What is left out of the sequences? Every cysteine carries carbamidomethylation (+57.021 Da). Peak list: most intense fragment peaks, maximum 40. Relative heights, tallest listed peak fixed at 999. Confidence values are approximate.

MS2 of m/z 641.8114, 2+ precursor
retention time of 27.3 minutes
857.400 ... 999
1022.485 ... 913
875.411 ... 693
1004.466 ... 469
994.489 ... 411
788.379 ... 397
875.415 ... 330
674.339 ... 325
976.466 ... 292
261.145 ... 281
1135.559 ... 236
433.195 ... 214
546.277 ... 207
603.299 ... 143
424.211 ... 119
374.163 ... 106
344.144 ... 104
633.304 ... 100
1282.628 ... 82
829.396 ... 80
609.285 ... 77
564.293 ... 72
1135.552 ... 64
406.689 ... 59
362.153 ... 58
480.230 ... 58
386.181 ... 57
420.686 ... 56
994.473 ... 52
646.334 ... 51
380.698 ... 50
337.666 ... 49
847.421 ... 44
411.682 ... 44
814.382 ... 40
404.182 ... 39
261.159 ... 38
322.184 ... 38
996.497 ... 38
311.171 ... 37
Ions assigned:
- 261.145: y2
- 261.159: internal FI
- 337.666: b7^2+
- 344.144: b3-H2O
- 362.153: b3
- 386.181: b8-NH3^2+
- 433.195: b4
- 546.277: b5
- 603.299: b6
- 609.285: y5
- 633.304: precursor-NH3^2+
- 674.339: b7
- 788.379: b8
- 847.421: a9
- 857.400: b9-H2O
- 875.411: b9
- 994.489: a10
- 1004.466: b10-H2O
- 1022.485: b10
- 1135.559: b11
Peptide matches:
1. SHHALGANSFIE | very high, 99%
Modifications: none
Precursor error: -1.5 ppm
Intensity explained: 77%
Cleavages seen: 9 of 11
Observed mass: 1281.608 Da
Cleavage: one end was not made by the enzyme
Order taken from the database: S1-H3

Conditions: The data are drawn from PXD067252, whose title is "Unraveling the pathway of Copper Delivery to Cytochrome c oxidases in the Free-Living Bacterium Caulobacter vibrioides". Sample species: Caulobacter vibrioides NA1000. Recorded for this sample: strain: NA1000; material: whole cells. The sample was digested using trypsin. What were the spectra measured on? timsTOF Pro.